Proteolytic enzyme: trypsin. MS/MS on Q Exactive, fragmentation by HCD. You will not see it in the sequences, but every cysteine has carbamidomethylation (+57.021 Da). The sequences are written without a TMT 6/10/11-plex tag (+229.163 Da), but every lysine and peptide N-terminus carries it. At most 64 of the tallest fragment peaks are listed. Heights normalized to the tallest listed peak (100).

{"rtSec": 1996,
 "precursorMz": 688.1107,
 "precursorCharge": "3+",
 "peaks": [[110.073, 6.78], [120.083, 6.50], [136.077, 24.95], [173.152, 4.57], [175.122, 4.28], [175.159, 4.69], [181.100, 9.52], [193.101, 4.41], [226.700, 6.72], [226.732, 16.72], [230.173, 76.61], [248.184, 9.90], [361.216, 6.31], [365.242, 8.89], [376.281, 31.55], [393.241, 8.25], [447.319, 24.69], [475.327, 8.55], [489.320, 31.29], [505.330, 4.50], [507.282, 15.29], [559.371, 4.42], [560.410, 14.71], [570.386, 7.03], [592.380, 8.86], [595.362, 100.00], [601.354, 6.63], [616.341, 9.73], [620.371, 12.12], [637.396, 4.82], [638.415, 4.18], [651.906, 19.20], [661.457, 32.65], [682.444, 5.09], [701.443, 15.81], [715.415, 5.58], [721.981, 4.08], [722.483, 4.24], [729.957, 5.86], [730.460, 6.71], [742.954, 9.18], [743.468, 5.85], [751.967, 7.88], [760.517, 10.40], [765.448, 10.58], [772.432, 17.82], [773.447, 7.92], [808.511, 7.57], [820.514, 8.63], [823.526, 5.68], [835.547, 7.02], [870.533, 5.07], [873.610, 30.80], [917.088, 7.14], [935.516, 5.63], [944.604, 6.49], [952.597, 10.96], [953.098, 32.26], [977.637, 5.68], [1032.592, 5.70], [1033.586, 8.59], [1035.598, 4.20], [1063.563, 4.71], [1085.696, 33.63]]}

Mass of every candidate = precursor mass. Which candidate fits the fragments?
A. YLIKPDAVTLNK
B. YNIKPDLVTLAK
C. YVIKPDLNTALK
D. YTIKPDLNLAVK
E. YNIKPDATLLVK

Candidate B. Ion types: b and y; matched: 4 for A, 19 for B, 7 for C, 4 for D and 12 for E.

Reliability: 99%
Fragment ions: 376.281 [y1+] | 447.319 [y2+] | 560.410 [y3+] | 661.457 [y4+] | 760.517 [y5+] | 873.610 [y6+] | 1085.696 [y8+] | 721.981 [y9++] | 835.547 [y11++] | 393.241 [b1+] | 507.282 [b2+] | 620.371 [b3+] | 977.637 [b4+] | 489.320 [b4++] | 595.362 [b6++] | 651.906 [b7++] | 701.443 [b8++] | 751.967 [b9++] | 808.511 [b10++] | 742.954 [b9-H2O++] | 365.242 [a1+] | 592.380 [a3+] | 682.444 [parent-NH3+++] | 136.077 [immonium Y] | 230.173 [intact tag] | 722.483 [y9++ iso1] | 743.468 [b9-H2O++ iso1]